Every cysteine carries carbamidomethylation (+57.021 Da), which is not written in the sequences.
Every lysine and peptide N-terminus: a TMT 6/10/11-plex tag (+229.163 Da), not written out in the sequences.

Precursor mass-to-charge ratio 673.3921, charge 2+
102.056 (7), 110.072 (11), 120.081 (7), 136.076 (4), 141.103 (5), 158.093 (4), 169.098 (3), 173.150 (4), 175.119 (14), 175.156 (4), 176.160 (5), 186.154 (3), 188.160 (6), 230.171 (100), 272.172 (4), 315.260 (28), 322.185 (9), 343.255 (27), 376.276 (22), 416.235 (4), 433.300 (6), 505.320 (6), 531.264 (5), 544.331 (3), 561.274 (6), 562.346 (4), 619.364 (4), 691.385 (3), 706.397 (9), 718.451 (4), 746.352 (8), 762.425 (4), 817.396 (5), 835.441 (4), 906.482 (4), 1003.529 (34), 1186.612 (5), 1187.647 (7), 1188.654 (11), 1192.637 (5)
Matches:
1. LPAESNEK (confident)
Elemental formula: C53[13C]8H102N12[15N]2O19
Calculated monoisotopic mass: 1344.7655 Da
Precursor mass error: +3.1 ppm
Explained intensity: 60%
Backbone bonds with an ion: 7 of 7
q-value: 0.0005
Measured neutral mass: 1344.770 Da
What each peak is: {"E immonium": 102.056, "intact tag": 230.171, "a1": 315.260, "b1": 343.255, "y1": 376.276, "y2": 505.320, "y3": 619.364, "y4": 706.397, "y5": 835.441, "y6": 906.482, "y7": 1003.529}

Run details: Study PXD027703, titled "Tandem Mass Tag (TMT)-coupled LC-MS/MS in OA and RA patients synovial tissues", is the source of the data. Taxonomy: Homo sapiens. Recorded for this sample: run type: fraction series; material: synovial tissue; mixed groups: rheumatoid arthritis pools and osteoarthritis pools; extract: high pH reversed-phase peptide fraction. Protein cleavage by trypsin. Instrument: Q Exactive, HCD.